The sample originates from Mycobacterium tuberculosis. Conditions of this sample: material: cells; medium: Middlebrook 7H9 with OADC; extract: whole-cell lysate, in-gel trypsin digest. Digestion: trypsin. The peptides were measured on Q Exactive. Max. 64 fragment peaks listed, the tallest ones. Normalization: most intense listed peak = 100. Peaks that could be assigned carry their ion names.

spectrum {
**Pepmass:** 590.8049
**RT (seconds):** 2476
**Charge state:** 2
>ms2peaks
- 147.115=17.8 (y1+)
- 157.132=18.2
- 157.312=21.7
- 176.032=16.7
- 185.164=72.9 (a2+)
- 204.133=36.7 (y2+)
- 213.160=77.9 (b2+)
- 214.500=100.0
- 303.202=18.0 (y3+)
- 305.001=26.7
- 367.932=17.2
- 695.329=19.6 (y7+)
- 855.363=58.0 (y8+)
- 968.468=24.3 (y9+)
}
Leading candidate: VLIC[+57.0215]GYGDVGK
P(correct): 99%
PTMs: carbamidomethylation on C4 | Calculated mass: 1179.5958 Da | Share of listed intensity explained: 62% | Bond coverage: 6 of 10 | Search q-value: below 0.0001 | Protein match: Adenosylhomocysteinase (ahcY, P9WGV3) | Species: Mycobacterium tuberculosis | Precursor neutral mass: 1179.595 Da